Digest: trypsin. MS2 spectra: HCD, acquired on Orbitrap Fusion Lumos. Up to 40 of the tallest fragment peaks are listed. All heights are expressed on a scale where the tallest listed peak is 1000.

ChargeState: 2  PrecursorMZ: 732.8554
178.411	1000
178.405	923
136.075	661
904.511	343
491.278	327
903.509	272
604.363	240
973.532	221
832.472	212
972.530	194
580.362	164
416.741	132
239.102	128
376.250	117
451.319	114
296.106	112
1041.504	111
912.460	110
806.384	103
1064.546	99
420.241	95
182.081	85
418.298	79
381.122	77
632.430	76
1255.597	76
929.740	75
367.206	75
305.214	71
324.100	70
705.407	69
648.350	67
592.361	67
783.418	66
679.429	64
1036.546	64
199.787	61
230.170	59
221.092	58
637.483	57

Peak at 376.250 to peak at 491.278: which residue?
The step is 115.028; aspartate (D) has residue mass 115.027 and matches it.

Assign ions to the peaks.
136.075,immonium Y
182.081,y1
221.092,y2-H2O
239.102,y2
305.214,whole tag
376.250,b1
381.122,C(+57.02)YG internal
491.278,b2
604.363,b3
832.472,b5
903.509,b6

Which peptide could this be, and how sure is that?
(+304.21)-ADIEVAC(+57.02)YGY - 0.99

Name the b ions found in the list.
b1, b2, b3, b5 and b6.